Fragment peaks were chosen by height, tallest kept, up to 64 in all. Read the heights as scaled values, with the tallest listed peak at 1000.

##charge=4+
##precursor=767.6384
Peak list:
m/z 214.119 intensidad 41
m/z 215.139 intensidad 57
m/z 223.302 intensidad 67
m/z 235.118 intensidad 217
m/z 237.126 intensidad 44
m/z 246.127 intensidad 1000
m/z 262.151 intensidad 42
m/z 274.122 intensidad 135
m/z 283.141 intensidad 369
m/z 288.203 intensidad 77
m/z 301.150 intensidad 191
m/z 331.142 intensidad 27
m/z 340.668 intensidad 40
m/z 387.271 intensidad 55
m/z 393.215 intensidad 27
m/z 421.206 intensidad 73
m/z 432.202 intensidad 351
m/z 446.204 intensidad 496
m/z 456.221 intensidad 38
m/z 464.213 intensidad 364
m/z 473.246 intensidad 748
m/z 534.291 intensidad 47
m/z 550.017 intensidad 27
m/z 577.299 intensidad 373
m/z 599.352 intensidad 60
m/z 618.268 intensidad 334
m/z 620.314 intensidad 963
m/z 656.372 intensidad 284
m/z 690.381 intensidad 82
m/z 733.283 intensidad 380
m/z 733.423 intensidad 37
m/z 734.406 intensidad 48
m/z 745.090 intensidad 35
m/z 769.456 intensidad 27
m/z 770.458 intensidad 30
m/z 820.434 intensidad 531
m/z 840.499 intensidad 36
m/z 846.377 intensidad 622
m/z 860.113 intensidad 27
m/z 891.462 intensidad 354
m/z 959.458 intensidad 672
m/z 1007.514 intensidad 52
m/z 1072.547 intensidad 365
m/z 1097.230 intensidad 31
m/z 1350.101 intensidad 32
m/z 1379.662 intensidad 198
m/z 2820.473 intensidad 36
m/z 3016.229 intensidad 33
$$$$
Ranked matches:
#1 ITPHLWFDKEAKEAAEFYASIFPNSR: high, 90%
Modified residues: none | Molecular formula: C144H207N35O40 | Calculated mass: 3066.5240 Da | Bonds covered: 8 of 25 | Source protein: 3-demethylubiquinone-9 3-methyltransferase (NVIE_028870, A0A060HVT4) | Position in protein: 9-34 | Protein's organism: Nitrososphaera viennensis
Labelled peaks: 215.14 is b2, 237.13 is y4++, 262.15 is y2, 446.20 is int(FPNS), 456.22 is y4-NH3, 473.25 is y4, 577.30 is y15+++, 620.31 is y5, 820.43 is y7, 891.46 is y8, 1007.51 is b17++

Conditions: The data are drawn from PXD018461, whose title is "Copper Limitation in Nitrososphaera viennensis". The sample was sourced from Nitrososphaera viennensis EN76. Biomass filtered, bead-beating lysis, TRIzol protein extraction, methanol/acetone wash, in-solution Lys-C/trypsin digestion, desalting; 0.5 µg peptides on EASY-Spray C18, label-free DDA HCD on Q Exactive Plus. Conditions of this sample: strain: EN76; material: cells; treatment: copper limitation (TETA chelator); time: 13 days; extract: TRIzol protein extract. Digest: trypsin. Acquisition instrument: Q Exactive Plus. Where isotope peaks gave a fragment's charge, it was converted to its singly charged m/z.